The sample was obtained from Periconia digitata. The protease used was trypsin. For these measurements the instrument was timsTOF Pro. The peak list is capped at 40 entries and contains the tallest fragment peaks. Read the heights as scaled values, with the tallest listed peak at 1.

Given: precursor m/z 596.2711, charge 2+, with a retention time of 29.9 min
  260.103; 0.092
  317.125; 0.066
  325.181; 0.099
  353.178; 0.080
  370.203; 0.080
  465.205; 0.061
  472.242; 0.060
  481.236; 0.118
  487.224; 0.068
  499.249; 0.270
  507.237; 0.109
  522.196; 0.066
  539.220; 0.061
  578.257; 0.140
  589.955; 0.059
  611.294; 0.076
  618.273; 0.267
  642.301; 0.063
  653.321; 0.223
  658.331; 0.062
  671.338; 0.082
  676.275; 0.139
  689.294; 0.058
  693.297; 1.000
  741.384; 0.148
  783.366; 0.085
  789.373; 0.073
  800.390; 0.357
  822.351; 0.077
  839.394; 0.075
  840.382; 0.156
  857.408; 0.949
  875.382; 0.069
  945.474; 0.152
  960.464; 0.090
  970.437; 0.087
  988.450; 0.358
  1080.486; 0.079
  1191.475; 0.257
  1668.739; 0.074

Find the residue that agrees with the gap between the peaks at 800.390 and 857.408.
Taking the difference yields 57.018, in agreement with glycine (G), residue mass 57.021.

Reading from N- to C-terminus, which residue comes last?
G = glycine.

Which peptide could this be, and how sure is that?
QAGIEPGFGMQG
Confidence: 99%

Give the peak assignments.
internal-MQ (260.103), y3-18 (317.125), b4-17 (353.178), b4 (370.203), b5-18 (481.236), b5 (499.249), y5-17 (522.196), y5 (539.220), b7 (653.321), y7-17 (676.275), y7 (693.297), b8-17 (783.366), b8 (800.390), b9-18 (839.394), b9-17 (840.382), b9 (857.408), b10-18 (970.437), b10 (988.450)

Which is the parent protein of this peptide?
Sm domain-containing protein (PDIGIT_LOCUS1628, A0A9W4U5M1), residues 220 to 231.